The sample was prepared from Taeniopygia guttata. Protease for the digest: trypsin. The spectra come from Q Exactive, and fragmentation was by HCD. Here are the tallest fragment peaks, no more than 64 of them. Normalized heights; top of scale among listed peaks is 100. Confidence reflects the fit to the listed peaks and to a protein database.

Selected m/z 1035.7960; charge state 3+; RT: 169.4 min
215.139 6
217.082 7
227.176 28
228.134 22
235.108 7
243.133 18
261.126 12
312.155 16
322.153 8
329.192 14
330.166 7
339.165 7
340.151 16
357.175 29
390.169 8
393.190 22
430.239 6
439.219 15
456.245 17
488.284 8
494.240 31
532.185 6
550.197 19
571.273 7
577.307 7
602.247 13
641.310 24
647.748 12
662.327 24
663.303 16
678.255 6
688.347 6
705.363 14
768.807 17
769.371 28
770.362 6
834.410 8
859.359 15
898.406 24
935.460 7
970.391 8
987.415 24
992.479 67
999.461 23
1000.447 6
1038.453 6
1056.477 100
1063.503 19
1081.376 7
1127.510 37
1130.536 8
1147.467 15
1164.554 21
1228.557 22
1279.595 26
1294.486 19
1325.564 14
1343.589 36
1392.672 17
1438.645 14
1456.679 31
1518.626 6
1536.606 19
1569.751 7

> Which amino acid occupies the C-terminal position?
Arginine [R].

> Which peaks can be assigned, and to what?
1056.477 (y9), 992.479 (y9-CH4SO), 1127.510 (y10), 1343.589 (y12), 1456.679 (y13), 494.240 (y4), 357.175 (b3), 227.176 (IL internal), 769.371 (y6), 1279.595 (y12-CH4SO), 641.310 (y5), 987.415 (b8), 898.406 (y7), 999.461 (y8), 1228.557 (y11), 228.134 (b2), 393.190 (y3), 1536.606 (b12), 1294.486 (b10), 550.197 (C(cam)M(ox)LE internal), 243.133 (LE internal), 1392.672 (y13-CH4SO), 456.245 (b4), 663.303 (y12-H2O^2), 312.155 (y5-H2O^2), 340.151 (b3-NH3), 439.219 (b4-NH3), 1147.467 (b9), 859.359 (b7), 705.363 (y6-CH4SO), 1325.564 (y22^2), 1438.645 (y13-H2O), 329.192 (y3-CH4SO), 261.126 (M(ox)L internal), 322.153 (y2), 970.391 (b8-NH3), 834.410 (y7-CH4SO), 390.169 (M(ox)LE internal), 330.166 (LDT internal), 577.307 (y5-CH4SO), 217.082 (DT internal), 571.273 (b5), 1569.751 (y14), 935.460 (y8-CH4SO), 339.165 (b3-H2O), 430.239 (y4-CH4SO), 1518.626 (b12-H2O), 215.139 (LE-CO internal), 1038.453 (y9-H2O), 532.185 (DC(cam)QQ internal)

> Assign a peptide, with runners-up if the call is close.
QVEVDC(cam)QQC(cam)M(ox)LEILDTAGTEQFTAM(ox)R
Probability correct: 99%
Also possible: n/a

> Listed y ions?
y2, y3, y4, y5, y6, y7, y8, y9, y10, y11, y12, y13, y14 and y22.